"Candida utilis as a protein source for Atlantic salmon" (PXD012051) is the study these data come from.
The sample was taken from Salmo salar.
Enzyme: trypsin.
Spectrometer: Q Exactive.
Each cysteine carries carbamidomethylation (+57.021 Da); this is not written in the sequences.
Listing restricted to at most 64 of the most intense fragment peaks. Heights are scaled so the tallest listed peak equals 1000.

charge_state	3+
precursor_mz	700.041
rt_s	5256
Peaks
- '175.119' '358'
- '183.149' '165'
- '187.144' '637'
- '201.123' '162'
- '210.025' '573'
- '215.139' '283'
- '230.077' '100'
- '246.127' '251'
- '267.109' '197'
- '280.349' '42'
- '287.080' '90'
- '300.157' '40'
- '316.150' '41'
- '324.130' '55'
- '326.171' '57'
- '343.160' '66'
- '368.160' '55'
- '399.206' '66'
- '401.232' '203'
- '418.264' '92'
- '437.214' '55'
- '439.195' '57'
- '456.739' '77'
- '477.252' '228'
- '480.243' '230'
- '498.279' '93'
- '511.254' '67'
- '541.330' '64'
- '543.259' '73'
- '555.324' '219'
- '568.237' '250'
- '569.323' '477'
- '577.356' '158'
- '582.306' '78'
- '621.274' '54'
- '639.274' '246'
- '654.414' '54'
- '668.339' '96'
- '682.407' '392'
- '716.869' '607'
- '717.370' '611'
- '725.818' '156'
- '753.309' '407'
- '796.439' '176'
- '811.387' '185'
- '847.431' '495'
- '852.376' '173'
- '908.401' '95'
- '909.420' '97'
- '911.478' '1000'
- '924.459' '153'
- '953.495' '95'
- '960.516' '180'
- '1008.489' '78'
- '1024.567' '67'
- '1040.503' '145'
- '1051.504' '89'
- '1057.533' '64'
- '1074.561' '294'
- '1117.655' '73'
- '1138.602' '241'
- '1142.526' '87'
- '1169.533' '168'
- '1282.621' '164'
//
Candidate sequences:
* MRIPAINDLNLYEHTGLK [very high]
PTMs: none; Monoisotopic mass: 2097.1041 Da; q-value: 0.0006; Measured neutral mass: 2097.101 Da; Residues whose order the peaks leave open: M1-I3, Y12-E13, T15-K18
Explained peaks: b3++ (201.123); internal IND (343.160); b3+ (401.232); y4+ (418.264); b4+ (498.279); internal PAIND (511.254); a5+ (541.330); internal LYEH (543.259); y5+ (555.324); b5+ (569.323); a6+ (654.414); b6+ (682.407); b7+ (796.439); y7+ (847.431); b8+ (911.478); y8+ (960.516); b9+ (1024.567); y9-NH3+ (1057.533); y9+ (1074.561); b10+ (1138.602)